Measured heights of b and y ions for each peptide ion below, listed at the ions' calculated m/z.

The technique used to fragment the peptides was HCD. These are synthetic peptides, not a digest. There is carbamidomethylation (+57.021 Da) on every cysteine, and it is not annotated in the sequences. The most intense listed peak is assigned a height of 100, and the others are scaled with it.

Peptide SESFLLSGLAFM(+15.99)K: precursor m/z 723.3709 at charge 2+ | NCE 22
147.113 3 y1
217.082 20 b2
294.148 8 y2
304.114 17 b3
441.217 15 y3
451.182 20 b4
512.254 19 y4
564.266 36 b5
615.334 13 y11^2+
677.350 23 b6
682.359 41 y6
764.383 8 b7
769.391 100 y7
882.475 83 y8
934.488 8 b9
995.559 73 y9
1005.525 7 b10
1142.628 9 y10
1229.660 17 y11

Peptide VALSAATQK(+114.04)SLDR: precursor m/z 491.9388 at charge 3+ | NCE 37
171.113 60 b2
175.119 79 y1
290.146 14 y2
403.230 27 y3
481.257 14 y7^2+
490.262 89 y4
595.810 8 y10^2+
732.400 85 y5
860.458 59 y6
961.506 100 y7
1032.543 61 y8
1103.580 29 y9
1190.612 43 y10

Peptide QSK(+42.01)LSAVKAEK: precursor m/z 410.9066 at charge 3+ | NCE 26
147.113 27 y1
216.098 2 b2
238.147 4 y4^2+
276.155 8 y2
287.682 13 y5^2+
323.200 17 y6^2+
329.182 3 b6^2+
347.193 29 y3
366.716 100 y7^2+
386.203 3 b3
423.258 58 y8^2+
475.287 39 y4
499.287 4 b4
508.311 29 y9^2+
542.803 7 b10^2+
551.827 16 y10^2+
574.356 28 y5
645.393 19 y6
732.425 29 y7
845.509 8 y8